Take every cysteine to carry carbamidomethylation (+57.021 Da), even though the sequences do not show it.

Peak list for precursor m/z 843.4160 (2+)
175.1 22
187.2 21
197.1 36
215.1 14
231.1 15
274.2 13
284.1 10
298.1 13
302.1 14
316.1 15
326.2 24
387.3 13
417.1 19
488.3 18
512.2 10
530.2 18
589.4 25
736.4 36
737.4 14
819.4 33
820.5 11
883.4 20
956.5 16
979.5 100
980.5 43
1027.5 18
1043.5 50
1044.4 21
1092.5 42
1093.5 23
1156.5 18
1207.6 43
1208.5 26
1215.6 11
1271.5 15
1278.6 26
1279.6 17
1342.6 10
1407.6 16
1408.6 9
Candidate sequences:
1. LTEADICM(ox)FTTLVR	99%
Explained intensity: 45%
Bond coverage: 12 of 13
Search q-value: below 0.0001
From protein: Glutathione S-transferase-like (Tery_4511, Q10W78)
Residues: 229-242
Taxon: Trichodesmium erythraeum
Neutral mass: 1684.817 Da
Fragment annotation:
175.1 22 y1
187.2 21 a2
197.1 36 b2-H2O
215.1 14 b2
231.1 15 unknown
274.2 13 y2
284.1 10 unknown
298.1 13 unknown
302.1 14 unknown
316.1 15 a3
326.2 24 b3-H2O
387.3 13 y3
417.1 19 unknown
488.3 18 y4
512.2 10 b5-H2O
530.2 18 b5
589.4 25 y5
736.4 36 y6
737.4 14 y6 isotope
819.4 33 unknown
820.5 11 unknown
883.4 20 y7
956.5 16 unknown
979.5 100 unknown
980.5 43 unknown
1027.5 18 unknown
1043.5 50 y8
1044.4 21 y8 isotope
1092.5 42 unknown
1093.5 23 unknown
1156.5 18 y9
1207.6 43 unknown
1208.5 26 unknown
1215.6 11 unknown
1271.5 15 y10
1278.6 26 unknown
1279.6 17 unknown
1342.6 10 y11
1407.6 16 unknown
1408.6 9 unknown

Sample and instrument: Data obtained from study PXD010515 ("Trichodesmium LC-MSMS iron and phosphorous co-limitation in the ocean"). Sample origin: Trichodesmium erythraeum IMS101. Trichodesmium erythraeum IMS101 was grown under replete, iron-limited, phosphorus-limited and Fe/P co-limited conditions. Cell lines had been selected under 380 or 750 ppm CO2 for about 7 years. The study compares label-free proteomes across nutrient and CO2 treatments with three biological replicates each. Conditions of this sample: strain: IMS101. Digested with trypsin. Instrument | Orbitrap Fusion. Low-resolution MS/MS; allow 0.5 m/z on fragment masses.